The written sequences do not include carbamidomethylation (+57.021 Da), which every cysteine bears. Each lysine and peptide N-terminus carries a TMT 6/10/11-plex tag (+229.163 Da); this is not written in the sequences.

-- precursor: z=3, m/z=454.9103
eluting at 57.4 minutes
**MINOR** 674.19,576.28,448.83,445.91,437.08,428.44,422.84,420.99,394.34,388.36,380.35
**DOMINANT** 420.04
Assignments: 576.28: y5 | 394.34: b5++
Sequences that fit:
1) VCQGIGMVNR: 0.90
PTMs: only the fixed ones
Elemental formula: C53[13C]4H100N17[15N]O16S2
Calculated mass: 1361.7111 Da
Mass error: -1.5 ppm
Matched intensity: 9%
Bonds covered: 1 of 9
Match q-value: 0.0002
Protein: Peptidyl-prolyl cis-trans isomerase-like 1 (Ppil1, Q9D0W5)
Protein positions: 132-141

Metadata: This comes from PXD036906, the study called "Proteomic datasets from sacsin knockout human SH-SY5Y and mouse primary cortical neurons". Species sampled: Mus musculus. The digesting enzyme was trypsin. Precursors were fragmented using CID. Fragment tolerance: 0.5 m/z.